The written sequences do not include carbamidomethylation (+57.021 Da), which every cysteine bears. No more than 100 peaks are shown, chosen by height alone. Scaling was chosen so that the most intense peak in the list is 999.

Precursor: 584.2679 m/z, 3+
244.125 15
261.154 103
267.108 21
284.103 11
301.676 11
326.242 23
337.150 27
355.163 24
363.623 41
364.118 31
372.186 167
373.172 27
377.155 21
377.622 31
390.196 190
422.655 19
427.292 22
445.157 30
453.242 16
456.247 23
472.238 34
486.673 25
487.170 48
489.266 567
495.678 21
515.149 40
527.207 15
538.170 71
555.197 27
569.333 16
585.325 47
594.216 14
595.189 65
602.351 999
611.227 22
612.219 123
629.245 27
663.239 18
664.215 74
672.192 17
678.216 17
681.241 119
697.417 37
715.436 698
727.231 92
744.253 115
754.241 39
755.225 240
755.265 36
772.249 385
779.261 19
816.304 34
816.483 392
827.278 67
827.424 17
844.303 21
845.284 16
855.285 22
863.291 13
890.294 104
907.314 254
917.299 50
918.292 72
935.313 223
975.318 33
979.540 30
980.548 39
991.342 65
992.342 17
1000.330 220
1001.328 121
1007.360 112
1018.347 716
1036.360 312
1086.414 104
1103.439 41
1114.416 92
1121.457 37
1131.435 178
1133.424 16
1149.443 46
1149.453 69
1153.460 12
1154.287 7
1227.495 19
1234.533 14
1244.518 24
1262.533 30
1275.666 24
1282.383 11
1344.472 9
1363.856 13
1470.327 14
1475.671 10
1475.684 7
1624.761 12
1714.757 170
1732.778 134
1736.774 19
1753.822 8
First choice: QEHCGCYTLLVENK
Chance of being right: 99%
PTMs: only the fixed ones
Formula: C73H115N21O25S2
Theoretical neutral mass: 1749.7814 Da
Explained intensity: 72%
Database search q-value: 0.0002
Protein: Myosin light chain kinase, smooth muscle (MYLK, Q15746)
Position in protein: 1302-1315
Order not fixed by the main ion series: Q1-C4, N13-K14
Annotated peaks:
m/z 261.154: y_2
m/z 267.108: int. EH
m/z 301.676: y_5(2+)
m/z 326.242: int. LLV
m/z 372.186: y_3-H2O
m/z 373.172: y_3-NH3
m/z 377.155: b_3-H2O
m/z 377.622: b_6-H2O(2+)
m/z 390.196: y_3
m/z 427.292: int. TLLV
m/z 456.247: int. LVEN
m/z 472.238: y_4-NH3
m/z 489.266: y_4
m/z 515.149: int. HCGC
m/z 538.170: b_4-NH3
m/z 555.197: b_4
m/z 595.189: b_5-NH3
m/z 602.351: y_5
m/z 612.219: b_5
m/z 697.417: y_6-H2O
m/z 715.436: y_6
m/z 744.253: a_6
m/z 754.241: b_6-H2O
m/z 755.225: b_6-NH3
m/z 772.249: b_6
m/z 816.483: y_7
m/z 907.314: a_7
m/z 917.299: b_7-H2O
m/z 918.292: b_7-NH3
m/z 935.313: b_7
m/z 979.540: y_8
m/z 1018.347: b_8-H2O
m/z 1036.360: b_8
m/z 1131.435: b_9-H2O
m/z 1149.443: b_9
m/z 1234.533: a_10
m/z 1244.518: b_10-H2O
m/z 1262.533: b_10
m/z 1475.671: y_12-H2O

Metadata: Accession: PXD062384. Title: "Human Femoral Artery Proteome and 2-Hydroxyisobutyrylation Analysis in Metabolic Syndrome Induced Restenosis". Species of origin: Homo sapiens. Protein cleavage by trypsin. Recorded on timsTOF Pro. Charge deconvolution was applied to those fragments whose charge was readable.